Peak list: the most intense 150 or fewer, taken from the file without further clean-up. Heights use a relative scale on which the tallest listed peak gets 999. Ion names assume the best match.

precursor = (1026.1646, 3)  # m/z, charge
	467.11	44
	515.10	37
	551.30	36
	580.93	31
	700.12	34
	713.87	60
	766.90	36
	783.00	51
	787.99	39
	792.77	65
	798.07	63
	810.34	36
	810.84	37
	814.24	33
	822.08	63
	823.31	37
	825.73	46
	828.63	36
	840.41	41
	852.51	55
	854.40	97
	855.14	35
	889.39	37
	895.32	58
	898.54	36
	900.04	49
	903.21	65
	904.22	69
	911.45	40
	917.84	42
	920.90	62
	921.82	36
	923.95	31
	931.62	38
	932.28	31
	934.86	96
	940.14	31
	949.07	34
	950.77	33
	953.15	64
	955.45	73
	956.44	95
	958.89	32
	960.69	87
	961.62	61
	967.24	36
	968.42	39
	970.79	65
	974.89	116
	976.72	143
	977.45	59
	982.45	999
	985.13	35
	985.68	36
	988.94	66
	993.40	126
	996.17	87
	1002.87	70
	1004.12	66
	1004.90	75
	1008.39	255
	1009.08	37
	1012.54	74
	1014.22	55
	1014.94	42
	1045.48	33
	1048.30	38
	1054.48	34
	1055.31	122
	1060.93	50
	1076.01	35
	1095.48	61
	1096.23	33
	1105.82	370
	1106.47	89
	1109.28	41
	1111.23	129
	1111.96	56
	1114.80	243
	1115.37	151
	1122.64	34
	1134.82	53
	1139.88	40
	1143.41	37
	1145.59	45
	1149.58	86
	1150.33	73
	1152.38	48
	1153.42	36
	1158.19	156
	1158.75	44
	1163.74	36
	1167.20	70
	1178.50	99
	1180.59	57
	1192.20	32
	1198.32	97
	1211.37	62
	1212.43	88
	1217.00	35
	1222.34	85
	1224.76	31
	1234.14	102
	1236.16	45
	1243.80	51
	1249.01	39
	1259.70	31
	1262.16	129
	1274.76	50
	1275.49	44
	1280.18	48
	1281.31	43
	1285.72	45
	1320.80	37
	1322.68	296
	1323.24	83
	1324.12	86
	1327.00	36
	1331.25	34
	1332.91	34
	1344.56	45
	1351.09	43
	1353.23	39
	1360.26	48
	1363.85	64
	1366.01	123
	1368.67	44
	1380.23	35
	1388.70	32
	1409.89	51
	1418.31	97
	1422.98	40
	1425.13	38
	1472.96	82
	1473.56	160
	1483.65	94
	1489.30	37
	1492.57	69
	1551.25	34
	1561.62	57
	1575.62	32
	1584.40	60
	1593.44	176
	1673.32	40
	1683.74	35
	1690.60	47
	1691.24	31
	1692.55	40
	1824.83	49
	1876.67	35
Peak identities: {"1048.30": "y10", "1234.14": "y12 +GE", "1492.57": "y14 +EE", "1593.44": "y15 +T", "1692.55": "y16 +V", "515.10": "b5", "968.42": "b9", "1198.32": "b11 +DD", "1483.65": "b14 +SVV", "1114.80": "b21++", "1158.19": "b22++ +S", "1322.68": "b25++ +DDV", "1472.96": "b28++ +SNV", "982.45": "b28+++", "1105.82": "b21-H2O++", "1149.58": "b22-H2O++", "1055.31": "a10"}
First choice: IQEGSIQVLDDSVVTEEGETVSDDVSNVL, probability 0.75; or something unlisted, probability 0.25

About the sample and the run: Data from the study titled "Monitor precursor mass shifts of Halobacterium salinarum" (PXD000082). Species listed for the study: Halobacterium salinarum and Homo sapiens. The study monitors systematic precursor mass shifts in high-resolution LC-MS/MS proteomics data, using tryptic digests of Halobacterium salinarum NRC-1 lysates, including a gas vesicle-depleted lysate, and human lung adenocarcinoma cell line lysates. This run is a gas vesicle-depleted lysate of H. salinarum NRC-1. Cells lysed; gas vesicles removed by flotation and ultracentrifugation (GV-depleted lysate); proteins trypsin-digested, C18 spin-column cleanup; LC-MS/MS on LTQ-Orbitrap XL, SEQUEST search. Sample details: strain: NRC-1; material: gas vesicle-depleted cell lysate; medium: complex Halobacterium medium with trace metals (CM+). Protein cleavage by trypsin. Fragmentation mode: CID. Expect fragment mass errors of up to 0.5 m/z.